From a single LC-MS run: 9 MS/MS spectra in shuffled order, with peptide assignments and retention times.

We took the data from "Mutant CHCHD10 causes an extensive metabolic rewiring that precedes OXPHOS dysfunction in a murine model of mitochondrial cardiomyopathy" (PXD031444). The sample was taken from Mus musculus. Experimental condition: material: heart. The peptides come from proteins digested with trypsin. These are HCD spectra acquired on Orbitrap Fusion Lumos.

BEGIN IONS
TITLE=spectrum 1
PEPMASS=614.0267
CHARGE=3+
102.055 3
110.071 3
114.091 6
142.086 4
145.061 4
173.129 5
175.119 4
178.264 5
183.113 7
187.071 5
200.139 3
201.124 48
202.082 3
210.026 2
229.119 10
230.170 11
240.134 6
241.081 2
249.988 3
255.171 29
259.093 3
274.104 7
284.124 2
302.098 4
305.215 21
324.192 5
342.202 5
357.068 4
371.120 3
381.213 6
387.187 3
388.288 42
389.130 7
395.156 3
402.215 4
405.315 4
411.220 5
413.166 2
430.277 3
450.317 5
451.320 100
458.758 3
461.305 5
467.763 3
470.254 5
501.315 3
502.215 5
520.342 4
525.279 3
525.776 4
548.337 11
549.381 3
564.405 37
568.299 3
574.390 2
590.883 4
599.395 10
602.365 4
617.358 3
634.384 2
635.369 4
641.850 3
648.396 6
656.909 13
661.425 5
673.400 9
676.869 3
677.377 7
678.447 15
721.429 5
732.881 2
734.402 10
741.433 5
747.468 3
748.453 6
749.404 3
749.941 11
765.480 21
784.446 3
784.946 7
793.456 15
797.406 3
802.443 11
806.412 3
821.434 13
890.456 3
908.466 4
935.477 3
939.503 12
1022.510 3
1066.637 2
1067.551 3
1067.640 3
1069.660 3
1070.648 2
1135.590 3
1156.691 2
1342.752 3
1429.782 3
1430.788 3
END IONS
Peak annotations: imm E 102.055; a1 114.091; b1 142.086; internal SG 145.061; internal LS-28 173.129; internal LS-18 183.113; internal GE 187.071; internal LS 201.124; internal SN 202.082; b2 255.171; internal SGE 274.104; internal GED 302.098; cleaved tag 305.215; b3-18 324.192; b3 342.202; b4-18 381.213; internal LSGE 387.187; internal SGED 389.130; y1 451.320; internal K[TMTpro]S 520.342; internal DK[TMTpro] 548.337; y2 564.405; y5-17^2 590.883; y5^2 599.395; internal DK[TMTpro]S-18 617.358; internal K[TMTpro]SN 634.384; internal DK[TMTpro]S 635.369; y6-17^2 648.396; y6^2 656.909; y3-17 661.425; internal EDK[TMTpro] 677.377; y3 678.447; y7^2 721.429; internal GEDK[TMTpro] 734.402; y8-17^2 741.433; y4-18 747.468; y4-17 748.453; y8^2 749.941; y4 765.480; y9-18^2 784.446; y9-17^2 784.946; y9^2 793.456
Match: [Acetyl]-VLSGEDK[TMTpro]SNIK[TMTpro], 99%
Retention time: 50.4 min

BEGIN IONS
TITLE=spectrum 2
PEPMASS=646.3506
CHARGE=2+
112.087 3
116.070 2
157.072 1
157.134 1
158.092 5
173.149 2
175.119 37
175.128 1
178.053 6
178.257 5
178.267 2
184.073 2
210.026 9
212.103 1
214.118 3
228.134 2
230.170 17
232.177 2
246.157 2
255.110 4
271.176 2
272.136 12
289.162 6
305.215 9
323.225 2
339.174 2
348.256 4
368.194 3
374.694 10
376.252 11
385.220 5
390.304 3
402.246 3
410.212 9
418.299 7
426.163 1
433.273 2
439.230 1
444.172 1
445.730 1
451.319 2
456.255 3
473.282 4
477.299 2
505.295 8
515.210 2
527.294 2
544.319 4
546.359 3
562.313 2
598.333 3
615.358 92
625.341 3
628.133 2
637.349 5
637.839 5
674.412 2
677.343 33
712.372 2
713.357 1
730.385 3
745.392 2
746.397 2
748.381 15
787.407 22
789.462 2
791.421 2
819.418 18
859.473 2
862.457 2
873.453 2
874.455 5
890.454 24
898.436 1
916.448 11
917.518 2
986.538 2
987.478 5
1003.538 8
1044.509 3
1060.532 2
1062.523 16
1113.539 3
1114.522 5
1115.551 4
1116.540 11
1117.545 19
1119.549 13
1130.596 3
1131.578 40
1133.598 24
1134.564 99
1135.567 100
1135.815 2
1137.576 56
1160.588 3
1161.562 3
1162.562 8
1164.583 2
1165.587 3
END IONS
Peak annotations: imm R-17 112.087; y1-17 158.092; y1 175.119; internal AAA 214.118; y2-17 272.136; y2 289.162; cleaved tag 305.215; a1 348.256; b1 376.252; y3-17 385.220; y3 402.246; y4-17 456.255; y4 473.282; a2 477.299; b2 505.295; y5-17 527.294; y5 544.319; b3 562.313; y6-17 598.333; y6 615.358; p-18^2 637.349; p-17^2 637.839; b4 677.343; y7-18 712.372; y7-17 713.357; y7 730.385; b5 748.381; y8 787.407; a6 791.421; b6 819.418; a7 862.457; b7 890.454; y9-18 898.436; y9 916.448; b8 1003.538
Match: [TMTpro]-AEGDAAALNR, 99%
Retention time: 19.4 min

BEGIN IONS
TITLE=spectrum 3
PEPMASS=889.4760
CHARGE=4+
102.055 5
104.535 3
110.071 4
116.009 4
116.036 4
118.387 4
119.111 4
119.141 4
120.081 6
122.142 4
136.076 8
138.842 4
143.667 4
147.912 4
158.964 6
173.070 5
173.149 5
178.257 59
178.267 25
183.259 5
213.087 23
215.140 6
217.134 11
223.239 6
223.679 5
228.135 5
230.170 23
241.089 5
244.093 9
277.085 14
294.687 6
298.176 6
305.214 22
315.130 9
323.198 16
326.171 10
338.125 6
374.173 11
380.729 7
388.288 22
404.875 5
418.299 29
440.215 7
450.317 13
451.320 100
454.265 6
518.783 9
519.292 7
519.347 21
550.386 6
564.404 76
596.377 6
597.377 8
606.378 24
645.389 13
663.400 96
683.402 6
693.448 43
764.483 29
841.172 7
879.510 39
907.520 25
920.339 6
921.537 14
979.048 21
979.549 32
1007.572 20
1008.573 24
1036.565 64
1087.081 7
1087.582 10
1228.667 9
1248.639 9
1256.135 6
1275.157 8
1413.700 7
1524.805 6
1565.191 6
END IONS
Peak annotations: imm E 102.055; imm F 120.081; imm Y 136.076; internal PD 213.087; internal VQ 228.135; internal QD 244.093; internal EM[Oxidation] 277.085; cleaved tag 305.214; internal QDA 315.130; internal PDL 326.171; internal PFE 374.173; b1 418.299; y1 451.320; b2 519.347; y2 564.404; internal YK[TMTpro] 596.377; b3 606.378; b4-18 645.389; b4 663.400; internal YK[TMTpro]S 683.402; y3 693.448; y4 764.483; y5 879.510; b6 907.520; internal PDLYK[TMTpro] 921.537; b12^2 979.048; b12^2 iso1 979.549; y6 1007.572; a7 1008.573; b7 1036.565; b14^2 1087.081; b14^2 iso1 1087.582; b9 1248.639
Match: [TMTpro]-ITSGPFEPDLYK[TMTpro]SEM[Oxidation]EVQDAELK[TMTpro], 99%
Retention time: 84.4 min

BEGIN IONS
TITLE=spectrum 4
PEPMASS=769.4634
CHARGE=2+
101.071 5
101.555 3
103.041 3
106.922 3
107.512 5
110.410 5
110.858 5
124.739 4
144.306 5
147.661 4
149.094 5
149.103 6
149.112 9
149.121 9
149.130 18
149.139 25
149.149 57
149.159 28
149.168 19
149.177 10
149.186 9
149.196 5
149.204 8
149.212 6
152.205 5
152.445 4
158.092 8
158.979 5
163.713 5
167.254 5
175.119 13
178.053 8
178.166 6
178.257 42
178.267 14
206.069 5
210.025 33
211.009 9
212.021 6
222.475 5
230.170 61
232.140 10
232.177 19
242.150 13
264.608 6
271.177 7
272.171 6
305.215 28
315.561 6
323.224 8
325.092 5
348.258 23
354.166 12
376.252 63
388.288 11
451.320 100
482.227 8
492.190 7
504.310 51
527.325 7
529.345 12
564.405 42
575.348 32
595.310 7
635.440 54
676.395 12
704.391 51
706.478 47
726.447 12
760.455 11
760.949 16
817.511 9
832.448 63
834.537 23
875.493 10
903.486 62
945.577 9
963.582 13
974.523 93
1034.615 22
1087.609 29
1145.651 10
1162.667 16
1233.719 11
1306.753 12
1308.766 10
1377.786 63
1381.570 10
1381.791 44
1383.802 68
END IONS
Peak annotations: imm Q 101.071; cleaved tag 305.215; a1 348.258; b1 376.252; y1 451.320; b2 504.310; y2 564.405; b3 575.348; y3 635.440; a4 676.395; b4 704.391; y4 706.478; p-18^2 760.455; p-17^2 760.949; y5-17 817.511; b5 832.448; y5 834.537; a6 875.493; b6 903.486; y6-18 945.577; y6 963.582; b7 974.523; y7 1034.615; b8 1087.609; y8-17 1145.651; y8 1162.667
Match: [TMTpro]-AQAEQAALK[TMTpro], 99%
Retention time: 32.3 min

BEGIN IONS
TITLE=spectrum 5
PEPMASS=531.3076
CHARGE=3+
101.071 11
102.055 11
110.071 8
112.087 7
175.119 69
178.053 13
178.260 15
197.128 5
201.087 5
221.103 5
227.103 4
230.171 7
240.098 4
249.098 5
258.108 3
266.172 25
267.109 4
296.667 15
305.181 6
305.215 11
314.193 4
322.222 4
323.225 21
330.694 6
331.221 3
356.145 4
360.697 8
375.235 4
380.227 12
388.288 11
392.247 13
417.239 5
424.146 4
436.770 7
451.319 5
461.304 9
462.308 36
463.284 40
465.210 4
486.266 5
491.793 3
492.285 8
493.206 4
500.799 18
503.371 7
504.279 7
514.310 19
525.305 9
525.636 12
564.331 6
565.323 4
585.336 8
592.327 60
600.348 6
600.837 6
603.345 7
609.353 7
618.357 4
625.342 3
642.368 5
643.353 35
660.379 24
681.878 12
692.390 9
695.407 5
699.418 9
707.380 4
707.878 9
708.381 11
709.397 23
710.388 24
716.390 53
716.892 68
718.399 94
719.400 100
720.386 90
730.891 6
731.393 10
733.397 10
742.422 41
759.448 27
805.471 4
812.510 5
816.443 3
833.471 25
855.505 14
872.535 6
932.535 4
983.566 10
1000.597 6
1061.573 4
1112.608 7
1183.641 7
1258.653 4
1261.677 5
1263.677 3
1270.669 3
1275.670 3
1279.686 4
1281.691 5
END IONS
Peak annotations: imm Q 101.071; imm E 102.055; imm R-17 112.087; y1 175.119; internal AE 201.087; internal EQ-18 240.098; internal EQ 258.108; y4^2 266.172; cleaved tag 305.215; y2-17 314.193; y5^2 330.694; y2 331.221; y6^2 380.227; b1 392.247; y7^2 436.770; b2 463.284; internal ESIR 486.266; y8-18^2 491.793; y8-17^2 492.285; y8^2 500.799; y4-17 514.310; p-18^3 525.305; p-17^3 525.636; a3 564.331; y9^2 565.323; b3 592.327; y10^2 600.837; y5-18 642.368; y5-17 643.353; y5 660.379; a4 692.390; b10^2 709.397; b4 720.386; y6-17 742.422; y6 759.448; a5 805.471; b5-17 816.443; b5 833.471; y7-17 855.505; y7 872.535; b6 932.535; y8-17 983.566; y8 1000.597; b7 1061.573; y9-17 1112.608; y10-17 1183.641
Match: [TMTpro]-SAEQIVESIRR, 99%
Retention time: 51.0 min

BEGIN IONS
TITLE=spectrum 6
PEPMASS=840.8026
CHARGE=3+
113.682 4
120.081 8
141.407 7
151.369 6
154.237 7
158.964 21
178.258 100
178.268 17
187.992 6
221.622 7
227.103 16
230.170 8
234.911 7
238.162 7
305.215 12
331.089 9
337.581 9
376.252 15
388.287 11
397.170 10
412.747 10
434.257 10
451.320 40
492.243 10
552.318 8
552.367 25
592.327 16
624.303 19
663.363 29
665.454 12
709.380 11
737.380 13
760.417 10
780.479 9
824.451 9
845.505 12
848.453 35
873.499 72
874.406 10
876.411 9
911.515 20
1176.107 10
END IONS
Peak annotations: cleaved tag 305.215; b1 376.252; internal PPDS 397.170; y1 451.320; y2 552.367; b3 592.327; internal PPDSLN 624.303; b4 663.363; y3 665.454; b5 760.417; y4 780.479; y12^2 824.451; a6 845.505; b6 873.499; y5 911.515
Match: [TMTpro]-ASEAPLPPDSLNIMDITK[TMTpro], 99%
Retention time: 91.2 min

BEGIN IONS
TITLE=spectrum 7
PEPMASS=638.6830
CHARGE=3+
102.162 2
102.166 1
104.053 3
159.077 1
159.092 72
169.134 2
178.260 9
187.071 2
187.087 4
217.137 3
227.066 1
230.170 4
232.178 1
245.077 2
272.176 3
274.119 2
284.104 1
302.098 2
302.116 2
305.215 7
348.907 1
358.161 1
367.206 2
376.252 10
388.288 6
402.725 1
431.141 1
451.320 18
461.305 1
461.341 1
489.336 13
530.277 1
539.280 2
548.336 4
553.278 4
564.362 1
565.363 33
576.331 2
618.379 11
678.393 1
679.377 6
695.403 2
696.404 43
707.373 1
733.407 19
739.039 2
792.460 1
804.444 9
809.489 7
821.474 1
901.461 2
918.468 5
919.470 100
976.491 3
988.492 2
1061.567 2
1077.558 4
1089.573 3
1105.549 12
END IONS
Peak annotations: imm M 104.053; internal DA-28 159.077; imm W 159.092; internal DA 187.071; internal ED-18 227.066; internal ED 245.077; internal DW-28 274.119; internal DAD 302.098; internal DW 302.116; cleaved tag 305.215; internal IED 358.161; b1 376.252; internal EDAD 431.141; y1 451.320; a2 461.341; b2 489.336; y2-17 548.336; y2 565.363; b3 618.379; y3-18 678.393; y3-17 679.377; y3 696.404; b4 733.407; y4-17 792.460; b5 804.444; y4 809.489; b6-18 901.461; b6 919.470; a7 1077.558; b7 1105.549
Match: [TMTpro]-AIEDADWIMNK[TMTpro], 99%
Retention time: 80.2 min

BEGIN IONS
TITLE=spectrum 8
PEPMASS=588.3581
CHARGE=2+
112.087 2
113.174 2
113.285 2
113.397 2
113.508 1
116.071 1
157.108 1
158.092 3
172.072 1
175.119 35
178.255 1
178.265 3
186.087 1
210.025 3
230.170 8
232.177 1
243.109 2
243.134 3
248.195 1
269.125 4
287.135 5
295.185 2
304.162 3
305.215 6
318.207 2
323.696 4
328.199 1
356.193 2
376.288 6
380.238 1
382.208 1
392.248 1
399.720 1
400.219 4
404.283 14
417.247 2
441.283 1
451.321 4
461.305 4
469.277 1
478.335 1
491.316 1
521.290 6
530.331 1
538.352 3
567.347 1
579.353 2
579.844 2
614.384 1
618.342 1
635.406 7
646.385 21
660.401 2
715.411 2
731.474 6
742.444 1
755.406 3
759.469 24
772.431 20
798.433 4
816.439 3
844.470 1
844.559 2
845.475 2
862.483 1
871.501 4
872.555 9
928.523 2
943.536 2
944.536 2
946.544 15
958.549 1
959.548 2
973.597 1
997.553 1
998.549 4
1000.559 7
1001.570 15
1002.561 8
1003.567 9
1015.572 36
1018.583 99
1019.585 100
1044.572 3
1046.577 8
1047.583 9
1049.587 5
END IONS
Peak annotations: imm R-17 112.087; y1-18 157.108; y1-17 158.092; y1 175.119; internal GQG 243.109; y2-17 287.135; y2 304.162; cleaved tag 305.215; internal GQGL 356.193; a1 376.288; y3-17 400.219; b1 404.283; y3 417.247; b2 461.305; y4 530.331; p-18^2 579.353; p-17^2 579.844; b4 646.385; y6 715.411; a5 731.474; b5-17 742.444; y7-17 755.406; b5 759.469; y7 772.431; a6 844.559; b6 872.555
Match: [TMTpro]-VGQGLIER, 99%
Retention time: 38.6 min

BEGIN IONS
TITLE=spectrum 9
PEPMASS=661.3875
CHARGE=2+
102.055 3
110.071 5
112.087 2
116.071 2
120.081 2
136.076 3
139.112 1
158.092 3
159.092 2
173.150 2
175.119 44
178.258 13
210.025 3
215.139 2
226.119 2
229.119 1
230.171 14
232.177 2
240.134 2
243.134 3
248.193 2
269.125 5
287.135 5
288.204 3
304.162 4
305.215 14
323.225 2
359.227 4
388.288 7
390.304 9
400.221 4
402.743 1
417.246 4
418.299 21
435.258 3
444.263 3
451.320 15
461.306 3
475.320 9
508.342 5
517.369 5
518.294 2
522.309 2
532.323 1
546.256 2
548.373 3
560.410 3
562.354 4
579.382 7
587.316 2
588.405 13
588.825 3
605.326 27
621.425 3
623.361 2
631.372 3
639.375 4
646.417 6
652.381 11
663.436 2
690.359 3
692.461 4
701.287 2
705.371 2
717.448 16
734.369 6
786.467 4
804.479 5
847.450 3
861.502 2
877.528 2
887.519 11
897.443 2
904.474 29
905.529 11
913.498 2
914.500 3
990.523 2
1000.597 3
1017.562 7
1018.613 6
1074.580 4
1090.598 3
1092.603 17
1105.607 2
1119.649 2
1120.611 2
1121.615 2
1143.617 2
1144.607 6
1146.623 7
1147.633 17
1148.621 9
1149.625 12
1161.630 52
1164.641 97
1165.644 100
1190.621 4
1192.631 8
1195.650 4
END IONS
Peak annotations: imm E 102.055; imm R-17 112.087; y1-17 158.092; y1 175.119; y2-17 287.135; y2 304.162; cleaved tag 305.215; a1 390.304; y3-17 400.221; y3 417.246; b1 418.299; b2 475.320; y4 518.294; a3 560.410; y5-18 587.316; b3 588.405; y5 605.326; p-18^2 652.381; b4 717.448; y6 734.369; b5-18 786.467; b5 804.479; y7 847.450; a6 877.528; b6-18 887.519; y8 904.474; b6 905.529; b7-18 1000.597; b7 1018.613
Match: [TMTpro]-LGIESTLER, 99%
Retention time: 53.1 min